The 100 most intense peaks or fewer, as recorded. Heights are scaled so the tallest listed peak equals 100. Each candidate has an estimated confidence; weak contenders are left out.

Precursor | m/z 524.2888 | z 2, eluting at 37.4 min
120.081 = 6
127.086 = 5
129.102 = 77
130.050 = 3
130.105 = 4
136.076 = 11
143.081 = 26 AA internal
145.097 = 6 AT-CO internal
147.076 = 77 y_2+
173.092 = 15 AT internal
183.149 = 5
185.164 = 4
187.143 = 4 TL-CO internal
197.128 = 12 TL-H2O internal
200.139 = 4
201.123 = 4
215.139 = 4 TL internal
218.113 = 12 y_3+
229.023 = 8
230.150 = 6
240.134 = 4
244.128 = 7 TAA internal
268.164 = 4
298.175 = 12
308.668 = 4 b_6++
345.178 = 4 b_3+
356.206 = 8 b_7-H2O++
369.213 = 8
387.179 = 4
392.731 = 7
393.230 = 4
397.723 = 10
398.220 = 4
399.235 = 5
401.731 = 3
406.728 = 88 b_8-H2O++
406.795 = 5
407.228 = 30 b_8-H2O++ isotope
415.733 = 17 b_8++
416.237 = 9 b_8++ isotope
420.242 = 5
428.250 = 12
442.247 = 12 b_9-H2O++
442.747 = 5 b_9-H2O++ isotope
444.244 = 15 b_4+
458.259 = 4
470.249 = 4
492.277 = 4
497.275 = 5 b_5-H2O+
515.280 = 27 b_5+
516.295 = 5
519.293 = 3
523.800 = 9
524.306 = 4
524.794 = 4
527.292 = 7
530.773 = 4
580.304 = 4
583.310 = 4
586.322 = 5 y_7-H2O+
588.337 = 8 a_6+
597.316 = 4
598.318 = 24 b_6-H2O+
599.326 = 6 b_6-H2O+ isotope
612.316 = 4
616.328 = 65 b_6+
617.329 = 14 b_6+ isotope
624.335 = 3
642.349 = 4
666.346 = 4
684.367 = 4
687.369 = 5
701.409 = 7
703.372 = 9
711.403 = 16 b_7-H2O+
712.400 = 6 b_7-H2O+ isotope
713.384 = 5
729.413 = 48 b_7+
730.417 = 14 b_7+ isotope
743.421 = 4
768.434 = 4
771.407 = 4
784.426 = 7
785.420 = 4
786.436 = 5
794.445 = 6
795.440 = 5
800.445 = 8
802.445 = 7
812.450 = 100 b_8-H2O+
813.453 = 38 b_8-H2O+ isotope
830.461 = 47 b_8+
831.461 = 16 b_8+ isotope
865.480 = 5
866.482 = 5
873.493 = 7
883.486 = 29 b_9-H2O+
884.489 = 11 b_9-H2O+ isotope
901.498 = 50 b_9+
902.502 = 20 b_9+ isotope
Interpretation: KSEVATLTAAG (99%)
Mods: none | Backbone bonds with an ion: 7 of 10 | Taxon: Homo sapiens | Measured neutral mass: 1046.563 Da | Order taken from the database: K1-E3, A10-G11

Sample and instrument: Source organism: Homo sapiens. The sample: material: frontal cortex; clinical group: Alzheimer's disease. Proteins were digested with Lys-N. Precursors were fragmented using HCD; instrument: Orbitrap Eclipse.